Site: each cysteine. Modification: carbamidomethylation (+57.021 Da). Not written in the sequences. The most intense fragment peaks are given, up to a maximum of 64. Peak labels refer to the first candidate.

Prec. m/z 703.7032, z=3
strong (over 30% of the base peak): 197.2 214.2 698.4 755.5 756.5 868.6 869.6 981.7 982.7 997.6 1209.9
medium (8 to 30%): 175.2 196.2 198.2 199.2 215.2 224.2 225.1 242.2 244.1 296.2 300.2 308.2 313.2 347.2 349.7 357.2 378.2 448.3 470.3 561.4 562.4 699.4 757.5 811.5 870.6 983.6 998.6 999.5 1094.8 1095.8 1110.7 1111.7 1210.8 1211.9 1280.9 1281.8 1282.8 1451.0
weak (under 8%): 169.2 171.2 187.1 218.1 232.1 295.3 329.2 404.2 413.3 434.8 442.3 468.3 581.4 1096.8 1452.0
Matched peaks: 755.5 y6, 868.6 y7, 981.7 y8, 214.2 a2, 756.5 y6 iso1, 698.4 y5, 869.6 y7 iso1, 982.7 y8 iso1, 997.6 b10-H2O, 1209.9 y10, 1094.8 y9, 561.4 y4, 1210.8 y10 iso1, 998.6 b10-H2O iso1, 1280.9 y11, 242.2 b2, 1281.8 y11 iso1, 296.2 b3-NH3, 1095.8 y9 iso1, 313.2 b3, 448.3 y3, 1110.7 b11-H2O, 562.4 y4 iso1, 175.2 y1, 224.2 b2-H2O, 1111.7 b11-H2O iso1, 811.5 b8-H2O, 378.2 y6++, 1451.0 y13, 1452.0 y13 iso1, 434.8 y7++, 295.3 b3-H2O, 404.2 y10+++
Suggested sequence: QLACGEGLADLIIGHLCIR 0.99
Mods: only the fixed ones
Error: +0.3 ppm
Intensity explained: 71%
Cleavages seen: 13 of 18
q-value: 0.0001
Order not shown by the fragments: Q1-L2, C4-E6, G7-L8, C17-I18

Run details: Digestion protease: trypsin. Frag. method: HCD. Expect fragment mass errors of up to 0.5 m/z.